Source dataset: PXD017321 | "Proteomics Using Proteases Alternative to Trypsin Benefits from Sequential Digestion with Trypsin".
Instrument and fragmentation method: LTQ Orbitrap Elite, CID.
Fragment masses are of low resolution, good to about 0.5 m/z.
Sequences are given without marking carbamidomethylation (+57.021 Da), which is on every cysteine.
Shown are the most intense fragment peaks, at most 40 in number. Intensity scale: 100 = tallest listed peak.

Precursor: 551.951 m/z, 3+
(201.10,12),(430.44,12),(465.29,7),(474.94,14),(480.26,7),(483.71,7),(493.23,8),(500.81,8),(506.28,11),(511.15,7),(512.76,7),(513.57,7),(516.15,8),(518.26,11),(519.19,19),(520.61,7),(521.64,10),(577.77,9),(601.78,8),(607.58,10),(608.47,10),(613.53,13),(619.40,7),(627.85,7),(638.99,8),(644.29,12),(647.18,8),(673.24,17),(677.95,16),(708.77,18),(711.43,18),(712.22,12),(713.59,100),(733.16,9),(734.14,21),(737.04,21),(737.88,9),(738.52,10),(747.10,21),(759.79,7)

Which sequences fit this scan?
DLAEANKLMKVMAGY
Match confidence: very strong

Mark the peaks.
713.59 (y13(2+)) | 737.04 (b14(2+)) | 708.77 (b13(2+)) | 673.24 (b12(2+)) | 677.95 (y12(2+)) | 613.53 (y11(2+)) | 201.10 (a2) | 607.58 (b11(2+)) | 577.77 (y10(2+))